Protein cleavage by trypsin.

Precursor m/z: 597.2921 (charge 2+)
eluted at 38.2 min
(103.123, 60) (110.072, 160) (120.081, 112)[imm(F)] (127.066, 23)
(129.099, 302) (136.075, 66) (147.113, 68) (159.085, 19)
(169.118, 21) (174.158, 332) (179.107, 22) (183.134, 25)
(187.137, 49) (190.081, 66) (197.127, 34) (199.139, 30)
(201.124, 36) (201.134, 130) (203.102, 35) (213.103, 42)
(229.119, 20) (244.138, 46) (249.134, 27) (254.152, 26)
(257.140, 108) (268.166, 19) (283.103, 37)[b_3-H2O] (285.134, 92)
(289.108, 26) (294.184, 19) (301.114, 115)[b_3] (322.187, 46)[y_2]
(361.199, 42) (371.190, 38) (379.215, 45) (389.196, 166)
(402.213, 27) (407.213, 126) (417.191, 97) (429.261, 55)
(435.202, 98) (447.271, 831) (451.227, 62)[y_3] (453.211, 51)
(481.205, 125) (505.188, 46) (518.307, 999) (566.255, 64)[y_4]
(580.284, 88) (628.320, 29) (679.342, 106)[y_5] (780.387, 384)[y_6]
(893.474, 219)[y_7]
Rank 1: DGQITLDEFR [confident, 99%]
Chemical formula: C51H80N14O19 | Theoretical neutral mass: 1192.5724 Da | Share of listed intensity explained: 19% | Bonds covered: 6 of 9 | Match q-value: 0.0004 | Observed mass: 1192.570 Da | Order not fixed by the main ion series: D1-Q3, F9-R10